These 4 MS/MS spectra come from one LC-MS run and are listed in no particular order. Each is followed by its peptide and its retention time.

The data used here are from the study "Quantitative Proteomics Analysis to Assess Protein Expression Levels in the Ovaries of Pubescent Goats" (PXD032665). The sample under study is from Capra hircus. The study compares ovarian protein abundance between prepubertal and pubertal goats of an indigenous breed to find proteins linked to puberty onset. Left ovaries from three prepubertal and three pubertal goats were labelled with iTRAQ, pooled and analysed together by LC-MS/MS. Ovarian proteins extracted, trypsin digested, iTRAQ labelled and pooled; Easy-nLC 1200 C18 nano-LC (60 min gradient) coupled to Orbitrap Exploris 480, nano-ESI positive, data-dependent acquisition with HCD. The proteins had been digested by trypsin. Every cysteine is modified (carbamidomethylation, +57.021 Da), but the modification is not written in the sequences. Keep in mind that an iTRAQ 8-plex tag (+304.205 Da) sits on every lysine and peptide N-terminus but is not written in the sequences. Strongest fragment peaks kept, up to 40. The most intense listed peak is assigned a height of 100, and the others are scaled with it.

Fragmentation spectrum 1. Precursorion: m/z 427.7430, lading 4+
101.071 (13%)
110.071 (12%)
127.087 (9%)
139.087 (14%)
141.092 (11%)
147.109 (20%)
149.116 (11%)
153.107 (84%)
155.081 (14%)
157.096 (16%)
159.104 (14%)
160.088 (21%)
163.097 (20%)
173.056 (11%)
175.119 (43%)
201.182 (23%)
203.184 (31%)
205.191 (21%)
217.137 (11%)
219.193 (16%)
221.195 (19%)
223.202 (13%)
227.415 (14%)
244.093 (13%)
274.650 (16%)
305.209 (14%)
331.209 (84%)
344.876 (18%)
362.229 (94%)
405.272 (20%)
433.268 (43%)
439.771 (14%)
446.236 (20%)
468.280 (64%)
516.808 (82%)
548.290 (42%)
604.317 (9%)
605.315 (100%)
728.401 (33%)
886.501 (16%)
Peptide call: GADGAPGKDGVR [99%]
Fragment ions:
y1 +R 175.119
y3 +GV 331.209
y4 +D 446.236
y5++ +K 439.771
y6++ +G 468.280
y7++ +P 516.808
y7+++ 344.876
b1 +G 362.229
b2 +A 433.268
b3 +D 548.290
b4 +G 605.315
a2 405.272
int. PG-CO 127.087
int. PG 155.081
int. GV 157.096
int. DG 173.056
int. ADG 244.093
Retention time: 21.0 min

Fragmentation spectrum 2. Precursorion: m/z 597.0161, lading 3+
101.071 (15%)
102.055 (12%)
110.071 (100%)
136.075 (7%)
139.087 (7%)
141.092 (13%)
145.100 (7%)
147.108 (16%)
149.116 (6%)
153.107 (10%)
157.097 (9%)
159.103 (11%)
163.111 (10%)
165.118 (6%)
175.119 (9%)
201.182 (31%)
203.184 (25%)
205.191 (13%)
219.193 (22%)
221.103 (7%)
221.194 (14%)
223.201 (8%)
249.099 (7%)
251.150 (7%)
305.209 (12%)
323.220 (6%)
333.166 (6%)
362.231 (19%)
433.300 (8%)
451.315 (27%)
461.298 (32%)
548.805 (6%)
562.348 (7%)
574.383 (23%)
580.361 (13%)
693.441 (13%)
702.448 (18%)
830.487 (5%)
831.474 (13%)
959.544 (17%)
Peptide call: GVLQEQHLEK [99%]
Fragment ions:
y1 +K 451.315
y2 +E 580.361
y3 +L 693.441
y4 +H 830.487
b1 +G 362.231
b2 +V 461.298
b3 +L 574.383
b4 +Q 702.448
b5 +E 831.474
b6 +Q 959.544
b7++ +H 548.805
y2-H2O 562.348
a2 433.300
int. HL 251.150
Q immonium 101.071
E immonium 102.055
H immonium 110.071
whole tag 305.209
Retention time: 30.9 min

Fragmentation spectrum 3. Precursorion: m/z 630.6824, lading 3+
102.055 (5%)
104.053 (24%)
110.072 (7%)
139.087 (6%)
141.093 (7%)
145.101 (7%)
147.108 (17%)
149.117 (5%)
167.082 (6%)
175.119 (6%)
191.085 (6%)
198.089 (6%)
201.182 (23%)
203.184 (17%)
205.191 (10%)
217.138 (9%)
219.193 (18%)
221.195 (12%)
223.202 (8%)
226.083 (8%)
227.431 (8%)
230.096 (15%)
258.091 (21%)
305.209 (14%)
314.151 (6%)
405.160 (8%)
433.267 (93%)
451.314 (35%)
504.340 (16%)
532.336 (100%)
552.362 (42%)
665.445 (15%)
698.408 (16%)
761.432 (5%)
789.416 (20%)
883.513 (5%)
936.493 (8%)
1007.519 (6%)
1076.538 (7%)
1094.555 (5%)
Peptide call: QVPCFASMLTK [99%]
Fragment ions:
y1 +K 451.314
y2 +T 552.362
y3 +L 665.445
y5 +SM 883.513
b1 +Q 433.267
b2 +V 532.336
b4 +PC 789.416
b6 +FA 1007.519
b7 +S 1094.555
b7-H2O 1076.538
a2 504.340
M immonium 104.053
whole tag 305.209
Retention time: 50.0 min

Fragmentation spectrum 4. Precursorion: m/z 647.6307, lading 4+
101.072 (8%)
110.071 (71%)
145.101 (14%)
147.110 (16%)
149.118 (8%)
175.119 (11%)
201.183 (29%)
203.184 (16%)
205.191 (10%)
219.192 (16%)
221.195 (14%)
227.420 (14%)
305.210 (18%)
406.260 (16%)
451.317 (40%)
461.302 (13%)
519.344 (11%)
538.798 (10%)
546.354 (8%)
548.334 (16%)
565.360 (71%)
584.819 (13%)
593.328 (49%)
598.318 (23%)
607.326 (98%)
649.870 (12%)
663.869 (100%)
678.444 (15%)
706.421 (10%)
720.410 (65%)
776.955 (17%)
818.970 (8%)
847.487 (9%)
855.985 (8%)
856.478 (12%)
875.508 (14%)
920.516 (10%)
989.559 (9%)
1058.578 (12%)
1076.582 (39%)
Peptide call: TIQVENSHLILTGAGALNK [99%]
Fragment ions:
y1 +K 451.317
y2 +N 565.360
y3 +L 678.444
b1 +T 406.260
b2 +I 519.344
b5 +QVE 875.508
b6 +N 989.559
b7 +S 1076.582
b8++ +H 607.326
b9++ +L 663.869
b10++ +I 720.410
b11++ +L 776.955
b13++ +TG 855.985
y2-NH3 548.334
b7-H2O 1058.578
b8-H2O++ 598.318
b12-NH3++ 818.970
Q immonium 101.072
H immonium 110.071
whole tag 305.210
Retention time: 44.3 min